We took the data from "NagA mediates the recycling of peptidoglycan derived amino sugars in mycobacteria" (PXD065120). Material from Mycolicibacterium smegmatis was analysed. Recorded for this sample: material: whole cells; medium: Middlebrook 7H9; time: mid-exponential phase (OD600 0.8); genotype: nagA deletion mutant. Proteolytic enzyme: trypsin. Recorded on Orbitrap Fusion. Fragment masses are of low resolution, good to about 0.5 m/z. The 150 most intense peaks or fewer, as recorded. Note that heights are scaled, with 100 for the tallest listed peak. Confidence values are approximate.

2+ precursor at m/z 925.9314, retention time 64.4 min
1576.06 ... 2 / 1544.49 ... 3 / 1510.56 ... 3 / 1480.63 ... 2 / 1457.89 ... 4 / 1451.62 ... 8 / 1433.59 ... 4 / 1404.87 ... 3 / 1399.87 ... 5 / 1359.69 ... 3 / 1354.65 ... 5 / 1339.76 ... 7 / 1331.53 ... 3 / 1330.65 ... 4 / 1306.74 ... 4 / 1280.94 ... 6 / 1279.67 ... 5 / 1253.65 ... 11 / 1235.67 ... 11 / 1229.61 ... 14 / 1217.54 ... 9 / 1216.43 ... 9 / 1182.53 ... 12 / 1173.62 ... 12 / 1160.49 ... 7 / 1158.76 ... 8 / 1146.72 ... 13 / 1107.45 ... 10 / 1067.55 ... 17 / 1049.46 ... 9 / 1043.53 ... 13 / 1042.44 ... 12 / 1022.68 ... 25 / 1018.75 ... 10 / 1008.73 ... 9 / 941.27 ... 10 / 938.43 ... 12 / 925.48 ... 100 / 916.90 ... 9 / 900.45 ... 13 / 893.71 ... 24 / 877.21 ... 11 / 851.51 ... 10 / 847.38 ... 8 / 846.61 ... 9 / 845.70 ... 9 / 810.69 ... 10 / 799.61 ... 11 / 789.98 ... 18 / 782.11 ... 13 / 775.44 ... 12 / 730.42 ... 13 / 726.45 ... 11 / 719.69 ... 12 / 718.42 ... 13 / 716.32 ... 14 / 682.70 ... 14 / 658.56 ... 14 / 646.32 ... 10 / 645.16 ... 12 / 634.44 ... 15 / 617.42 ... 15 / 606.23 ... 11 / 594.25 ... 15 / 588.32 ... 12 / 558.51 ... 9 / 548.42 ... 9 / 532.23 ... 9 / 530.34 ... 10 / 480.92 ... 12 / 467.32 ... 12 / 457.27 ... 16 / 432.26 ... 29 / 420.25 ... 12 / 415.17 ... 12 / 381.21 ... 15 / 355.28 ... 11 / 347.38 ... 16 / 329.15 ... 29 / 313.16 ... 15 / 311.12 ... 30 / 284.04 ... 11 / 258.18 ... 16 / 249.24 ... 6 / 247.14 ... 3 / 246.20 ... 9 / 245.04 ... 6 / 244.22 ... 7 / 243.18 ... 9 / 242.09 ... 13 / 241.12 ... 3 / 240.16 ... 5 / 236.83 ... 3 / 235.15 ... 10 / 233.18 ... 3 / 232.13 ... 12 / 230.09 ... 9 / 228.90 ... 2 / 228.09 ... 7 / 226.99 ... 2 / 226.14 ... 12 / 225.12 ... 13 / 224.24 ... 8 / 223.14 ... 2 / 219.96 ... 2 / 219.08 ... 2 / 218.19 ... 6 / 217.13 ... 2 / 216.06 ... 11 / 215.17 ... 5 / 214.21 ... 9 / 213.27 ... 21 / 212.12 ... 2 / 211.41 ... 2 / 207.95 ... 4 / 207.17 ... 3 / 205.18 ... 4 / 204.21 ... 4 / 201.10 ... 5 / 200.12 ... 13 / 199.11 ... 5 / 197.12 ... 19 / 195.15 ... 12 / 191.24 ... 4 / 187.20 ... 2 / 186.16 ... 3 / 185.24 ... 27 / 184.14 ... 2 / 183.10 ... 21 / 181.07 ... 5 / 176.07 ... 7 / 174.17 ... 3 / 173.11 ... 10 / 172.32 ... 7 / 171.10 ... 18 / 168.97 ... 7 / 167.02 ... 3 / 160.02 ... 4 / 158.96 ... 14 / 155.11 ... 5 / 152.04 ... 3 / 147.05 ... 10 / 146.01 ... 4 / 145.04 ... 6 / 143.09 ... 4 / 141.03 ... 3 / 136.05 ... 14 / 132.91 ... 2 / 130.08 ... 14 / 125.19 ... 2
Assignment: EAQAPTADEYGPEFIGR (prob. 90%)
Precursor mass error: -0.0 ppm
Matched intensity: 16%
Bond coverage: 11 of 16
Source protein: catalase (MSMEI_6071, I7GAC8)
Protein positions: 413-429
Protein's organism: Mycolicibacterium smegmatis
Measured neutral mass: 1849.848 Da
Ions assigned: imm. Y at 136.05, a2 at 173.11, b2-H2O at 183.10, y2 at 232.13, b3-H2O at 311.12, b3 at 329.15, y6 at 718.42, y13++ at 726.45, y7 at 775.44, prec-H2O++ at 916.90, y8 at 938.43, y9 at 1067.55, y10 at 1182.53, y11 at 1253.65, y12 at 1354.65, b13 at 1359.69, y13-H2O at 1433.59, y13 at 1451.62